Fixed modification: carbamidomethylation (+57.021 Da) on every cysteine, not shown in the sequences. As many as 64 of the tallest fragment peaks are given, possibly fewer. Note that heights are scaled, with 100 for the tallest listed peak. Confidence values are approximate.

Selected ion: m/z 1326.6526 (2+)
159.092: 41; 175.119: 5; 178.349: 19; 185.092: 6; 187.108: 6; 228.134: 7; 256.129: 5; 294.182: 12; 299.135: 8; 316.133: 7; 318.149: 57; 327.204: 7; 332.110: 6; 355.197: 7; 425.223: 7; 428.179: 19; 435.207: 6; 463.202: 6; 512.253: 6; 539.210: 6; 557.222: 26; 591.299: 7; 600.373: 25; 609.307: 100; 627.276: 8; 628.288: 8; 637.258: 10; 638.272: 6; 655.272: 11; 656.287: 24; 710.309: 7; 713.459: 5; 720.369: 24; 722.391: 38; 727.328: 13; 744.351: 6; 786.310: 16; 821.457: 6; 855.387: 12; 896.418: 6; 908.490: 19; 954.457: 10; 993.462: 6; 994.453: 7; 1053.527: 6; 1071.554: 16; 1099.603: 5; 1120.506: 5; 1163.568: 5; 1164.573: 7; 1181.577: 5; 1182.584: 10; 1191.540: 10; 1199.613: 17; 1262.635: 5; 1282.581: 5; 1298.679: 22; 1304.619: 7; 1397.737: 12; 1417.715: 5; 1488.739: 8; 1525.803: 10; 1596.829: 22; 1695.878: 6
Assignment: DVWPSNEEVAQVVQYSVLPSMFK
Confidence in the match: 0.99
Modifications: none; Elemental formula: C121H182N28O37S; Precursor error: -1.3 ppm; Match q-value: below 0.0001
Ion assignments: 294.182 (y2), 425.223 (y3), 512.253 (y4), 609.307 (y5), 722.391 (y6), 821.457 (y7), 908.490 (y8), 1071.554 (y9), 1199.613 (y10), 1298.679 (y11), 1397.737 (y12), 1525.803 (y13), 1596.829 (y14), 591.299 (y5-H2O), 1182.584 (y10-NH3), 187.108 (a2), 185.092 (int PS), 228.134 (int QV), 299.135 (int PSN), 316.133 (int PSM), 327.204 (int QVV), 428.179 (int PSNE), 463.202 (int PSMF), 557.222 (int PSNEE), 656.287 (int PSNEEV), 159.092 (imm(W))

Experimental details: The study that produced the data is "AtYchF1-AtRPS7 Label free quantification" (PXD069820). The sample is from Arabidopsis thaliana. Experimental condition: material: whole seedlings; time: 11 days old. Cleavage enzyme: trypsin. The fragmentation method was HCD, and the measurements were made on Orbitrap Fusion Lumos.